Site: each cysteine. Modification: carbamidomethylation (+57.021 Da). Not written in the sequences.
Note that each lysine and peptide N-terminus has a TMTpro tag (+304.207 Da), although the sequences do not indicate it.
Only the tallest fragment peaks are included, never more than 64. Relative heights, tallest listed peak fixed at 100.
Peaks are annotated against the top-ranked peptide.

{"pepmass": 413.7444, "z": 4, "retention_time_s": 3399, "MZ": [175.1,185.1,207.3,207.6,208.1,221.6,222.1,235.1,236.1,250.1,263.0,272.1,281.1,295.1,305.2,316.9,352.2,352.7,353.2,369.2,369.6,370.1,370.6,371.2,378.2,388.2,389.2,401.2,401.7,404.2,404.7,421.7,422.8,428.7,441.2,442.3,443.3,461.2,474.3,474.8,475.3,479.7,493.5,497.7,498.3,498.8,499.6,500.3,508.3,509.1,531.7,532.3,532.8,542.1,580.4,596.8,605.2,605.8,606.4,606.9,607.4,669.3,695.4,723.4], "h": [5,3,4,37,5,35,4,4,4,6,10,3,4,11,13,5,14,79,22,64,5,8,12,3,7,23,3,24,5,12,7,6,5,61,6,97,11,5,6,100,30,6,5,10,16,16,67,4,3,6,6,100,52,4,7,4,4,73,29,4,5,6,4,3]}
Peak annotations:
y1 +R: 175.1
y2 +P: 272.1
y3 +P: 369.2
y4++ +K: 401.2
y5++ +F: 474.8
y6++ +D: 532.3
y7++ +F: 605.8
b1 +H: 442.3
b1++: 221.6
b2++ +F: 295.1
b3++ +D: 352.7
b5+++ +FK: 428.7
y3-NH3: 352.2
b1 isotope: 443.3
Assignment: HFDFKPPR (99%)
PTMs: only the fixed ones
Elemental formula: C66[13C]14H120N16[15N]4O17
Theoretical neutral mass: 1650.9491 Da
Mass error: -0.4 ppm
Intensity explained: 56%
Backbone bonds with an ion: 7 of 7
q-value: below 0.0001
Protein match: Xylose isomerase (xylA, A0A291Q1V4)
Protein positions: 285-292
Protein's organism: Streptomyces formicae
Observed mass: 1650.948 Da
Residues whose order the peaks leave open: none

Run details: The sample was taken from Streptomyces formicae. Sample details: material: whole-cell biomass; medium: SFM agar; time: 5 days growth. Digestion protease: trypsin. Instrument used: Orbitrap Eclipse. Fragmentation used: CID. Fragment tolerance: 0.5 m/z.